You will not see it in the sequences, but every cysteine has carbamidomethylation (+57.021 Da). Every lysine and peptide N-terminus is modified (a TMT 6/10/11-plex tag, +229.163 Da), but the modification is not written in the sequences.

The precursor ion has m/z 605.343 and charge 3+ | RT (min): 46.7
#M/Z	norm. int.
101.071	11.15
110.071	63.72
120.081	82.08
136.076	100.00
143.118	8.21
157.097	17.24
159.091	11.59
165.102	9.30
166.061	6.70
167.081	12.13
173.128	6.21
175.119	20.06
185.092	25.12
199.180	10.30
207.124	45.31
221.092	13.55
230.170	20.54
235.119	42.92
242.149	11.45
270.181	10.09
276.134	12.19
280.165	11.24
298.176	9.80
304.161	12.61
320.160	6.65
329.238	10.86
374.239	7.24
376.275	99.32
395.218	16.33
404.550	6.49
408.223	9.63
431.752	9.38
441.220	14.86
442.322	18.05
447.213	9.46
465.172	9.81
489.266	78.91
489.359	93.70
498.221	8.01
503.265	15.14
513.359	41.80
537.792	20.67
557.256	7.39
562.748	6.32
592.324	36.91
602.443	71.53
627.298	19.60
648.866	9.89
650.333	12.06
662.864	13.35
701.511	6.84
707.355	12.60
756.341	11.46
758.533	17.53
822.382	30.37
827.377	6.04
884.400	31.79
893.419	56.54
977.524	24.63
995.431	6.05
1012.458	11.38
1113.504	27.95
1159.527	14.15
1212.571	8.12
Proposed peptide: DASFGN(+0.98)AYGVLIK
Estimated confidence: 99%
Mods: deamidation on N6; Backbone bonds with an ion: 10 of 12; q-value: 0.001; Residues whose order the peaks leave open: D1-S3
Peak labels: 120.08 imm F, 136.08 imm Y, 157.10 int. GV, 221.09 int. YG, 230.17 cleaved tag, 270.18 int. GVL, 320.16 int. YGV, 376.28 y1, 489.36 y2, 503.27 b3, 602.44 y3, 650.33 b4, 701.51 y4, 707.36 b5, 758.53 y5, 822.38 b6, 893.42 b7, 1113.50 b9, 1212.57 b10

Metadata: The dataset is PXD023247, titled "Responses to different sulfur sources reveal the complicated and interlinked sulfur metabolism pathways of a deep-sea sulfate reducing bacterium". The specimen is from Oceanidesulfovibrio marinus. Sample details: run type: fraction series; strain: CS1; material: cells. enzyme=trypsin. Instrument = Q Exactive Plus; fragmentation = HCD.